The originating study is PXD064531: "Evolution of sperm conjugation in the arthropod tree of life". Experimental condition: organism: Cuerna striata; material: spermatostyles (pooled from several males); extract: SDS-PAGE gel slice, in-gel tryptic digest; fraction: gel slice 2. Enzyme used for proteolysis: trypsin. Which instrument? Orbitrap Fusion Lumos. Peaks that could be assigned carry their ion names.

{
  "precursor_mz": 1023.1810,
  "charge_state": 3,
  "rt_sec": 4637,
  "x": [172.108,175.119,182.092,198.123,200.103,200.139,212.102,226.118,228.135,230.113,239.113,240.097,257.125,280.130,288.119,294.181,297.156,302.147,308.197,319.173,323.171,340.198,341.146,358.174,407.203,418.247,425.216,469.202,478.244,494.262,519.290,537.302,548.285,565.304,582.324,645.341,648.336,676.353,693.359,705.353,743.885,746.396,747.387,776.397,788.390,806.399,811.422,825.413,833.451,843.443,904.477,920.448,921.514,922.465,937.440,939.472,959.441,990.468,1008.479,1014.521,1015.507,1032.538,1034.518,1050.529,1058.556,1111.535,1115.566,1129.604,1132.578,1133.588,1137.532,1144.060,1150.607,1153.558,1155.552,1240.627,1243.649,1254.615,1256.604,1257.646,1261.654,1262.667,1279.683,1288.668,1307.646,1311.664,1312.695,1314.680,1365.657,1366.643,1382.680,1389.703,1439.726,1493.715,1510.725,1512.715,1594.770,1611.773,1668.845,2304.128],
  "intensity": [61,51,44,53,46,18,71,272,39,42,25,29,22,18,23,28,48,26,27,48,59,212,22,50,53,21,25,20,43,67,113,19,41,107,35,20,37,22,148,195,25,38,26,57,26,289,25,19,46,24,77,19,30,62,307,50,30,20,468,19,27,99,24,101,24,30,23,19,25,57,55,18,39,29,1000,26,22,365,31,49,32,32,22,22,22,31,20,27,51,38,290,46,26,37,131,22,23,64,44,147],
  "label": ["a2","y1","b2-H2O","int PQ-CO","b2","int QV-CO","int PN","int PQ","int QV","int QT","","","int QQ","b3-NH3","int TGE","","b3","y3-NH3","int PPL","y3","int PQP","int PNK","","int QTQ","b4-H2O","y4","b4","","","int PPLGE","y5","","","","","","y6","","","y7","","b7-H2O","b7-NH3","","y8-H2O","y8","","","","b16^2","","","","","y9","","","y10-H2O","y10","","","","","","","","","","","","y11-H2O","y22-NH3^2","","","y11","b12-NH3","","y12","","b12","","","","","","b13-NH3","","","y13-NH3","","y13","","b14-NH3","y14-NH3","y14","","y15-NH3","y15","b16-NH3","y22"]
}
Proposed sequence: QAPQPNKPPLGEAQTQQVFAMTGETVGSR
Confidence: 99%
Monoisotopic mass: 3066.5193 Da; Precursor error: +0.6 ppm; Matched intensity: 74%; Order not fixed by the main ion series: Q1-A2, P5-K7, P8-E12, A13-Q14, G27-S28